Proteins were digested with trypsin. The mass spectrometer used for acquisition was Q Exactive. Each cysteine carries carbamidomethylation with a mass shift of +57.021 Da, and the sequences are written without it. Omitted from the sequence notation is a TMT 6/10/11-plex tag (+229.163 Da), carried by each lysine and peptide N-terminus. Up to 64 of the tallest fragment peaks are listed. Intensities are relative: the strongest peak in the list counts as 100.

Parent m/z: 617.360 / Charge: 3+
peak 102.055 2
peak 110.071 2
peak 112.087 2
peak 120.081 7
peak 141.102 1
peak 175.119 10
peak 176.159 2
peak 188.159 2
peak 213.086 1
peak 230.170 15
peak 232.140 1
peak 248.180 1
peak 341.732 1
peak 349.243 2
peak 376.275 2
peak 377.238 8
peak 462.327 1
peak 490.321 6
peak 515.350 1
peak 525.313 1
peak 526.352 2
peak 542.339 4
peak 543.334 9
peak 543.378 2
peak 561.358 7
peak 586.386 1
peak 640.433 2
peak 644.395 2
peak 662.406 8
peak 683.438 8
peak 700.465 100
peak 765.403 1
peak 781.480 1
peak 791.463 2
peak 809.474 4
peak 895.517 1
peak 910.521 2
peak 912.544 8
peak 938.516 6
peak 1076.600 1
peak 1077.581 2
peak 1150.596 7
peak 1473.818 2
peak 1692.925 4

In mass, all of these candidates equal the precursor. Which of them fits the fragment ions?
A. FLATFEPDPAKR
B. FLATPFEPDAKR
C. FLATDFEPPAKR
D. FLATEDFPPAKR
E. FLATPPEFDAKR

Candidate A. The counts of b and y ions that match are 11 for A, 6 for B, 8 for C, 9 for D and 6 for E.

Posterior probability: 99%
Annotation: y4 at 700.465, cleaved tag at 230.170, y1 at 175.119, b1 at 377.238, b4 at 662.406, y6 at 912.544, y4-NH3 at 683.438, b3 at 561.358, immonium F at 120.081, b8 at 1150.596, b6 at 938.516, b2 at 490.321, b5 at 809.474, a1 at 349.243, b4-H2O at 644.395, immonium E at 102.055, b5-H2O at 791.463, int. PAK at 526.352, y11 at 1473.818, immonium R-NH3 at 112.087, a6 at 910.521, a2 at 462.327, int. PD at 213.086, a5 at 781.480, y6-NH3 at 895.517, y3-NH3 at 586.386, y2-NH3 at 515.350